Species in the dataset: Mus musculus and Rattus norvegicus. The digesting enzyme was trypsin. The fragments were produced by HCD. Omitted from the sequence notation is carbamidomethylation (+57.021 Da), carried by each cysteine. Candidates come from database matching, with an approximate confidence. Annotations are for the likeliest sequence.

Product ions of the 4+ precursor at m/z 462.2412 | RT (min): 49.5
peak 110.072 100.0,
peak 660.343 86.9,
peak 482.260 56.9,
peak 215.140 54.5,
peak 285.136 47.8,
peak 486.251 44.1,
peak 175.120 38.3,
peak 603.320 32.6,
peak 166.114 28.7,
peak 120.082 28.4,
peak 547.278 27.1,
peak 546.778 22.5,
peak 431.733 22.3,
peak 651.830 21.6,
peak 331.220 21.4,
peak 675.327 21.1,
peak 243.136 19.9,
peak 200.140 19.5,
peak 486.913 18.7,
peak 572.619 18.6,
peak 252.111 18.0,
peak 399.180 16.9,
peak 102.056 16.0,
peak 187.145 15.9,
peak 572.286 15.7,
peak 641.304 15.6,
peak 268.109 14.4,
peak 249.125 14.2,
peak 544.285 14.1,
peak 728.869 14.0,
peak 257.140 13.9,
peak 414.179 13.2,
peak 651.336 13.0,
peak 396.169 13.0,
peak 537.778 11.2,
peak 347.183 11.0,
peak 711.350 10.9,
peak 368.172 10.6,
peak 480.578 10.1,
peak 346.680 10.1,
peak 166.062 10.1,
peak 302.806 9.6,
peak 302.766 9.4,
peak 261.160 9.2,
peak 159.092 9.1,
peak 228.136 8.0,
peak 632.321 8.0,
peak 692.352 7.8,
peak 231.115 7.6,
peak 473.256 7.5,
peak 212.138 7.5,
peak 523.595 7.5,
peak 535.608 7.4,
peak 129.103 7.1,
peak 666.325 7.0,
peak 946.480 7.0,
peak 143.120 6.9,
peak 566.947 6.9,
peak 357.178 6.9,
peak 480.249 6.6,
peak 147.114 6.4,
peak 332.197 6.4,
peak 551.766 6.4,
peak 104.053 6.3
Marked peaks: y1 +R (175.120) | y2 +R (331.220) | y2++ (166.114) | y5 +MTE (692.352) | y5++ (346.680) | y7++ +GI (431.733) | y8++ +T (482.260) | y9++ +E (546.778) | y10++ +I (603.320) | y11++ +N (660.343) | y12++ +H (728.869) | y12+++ (486.251) | b2 +LE (243.136) | b5 +FHN (641.304) | y4-NH3 (544.285) | y5-NH3 (675.327) | y8-NH3 (946.480) | y8-H2O++ (473.256) | y9-H2O++ (537.778) | y11-H2O++ (651.336) | y11-NH3++ (651.830) | a2 (215.140) | internal NI-CO (200.140) | internal NI (228.136) | internal HN (252.111) | internal FH-CO (257.140) | internal FH (285.136) | internal NIE (357.178) | internal EFH-H2O (396.169) | internal FHN (399.180) | internal EFH (414.179) | immonium E (102.056) | immonium M (104.053) | immonium H (110.072) | immonium F (120.082) | y9++ isotope (547.278)
Ranked matches: {"LEFHNIETGIMTERR": "very high, 99%"}
Modifications: none; Molecular formula: C79H128N24O25S; Monoisotopic mass: 1844.9203 Da; Mass error: +8.3 ppm; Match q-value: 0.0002; Measured neutral mass: 1844.936 Da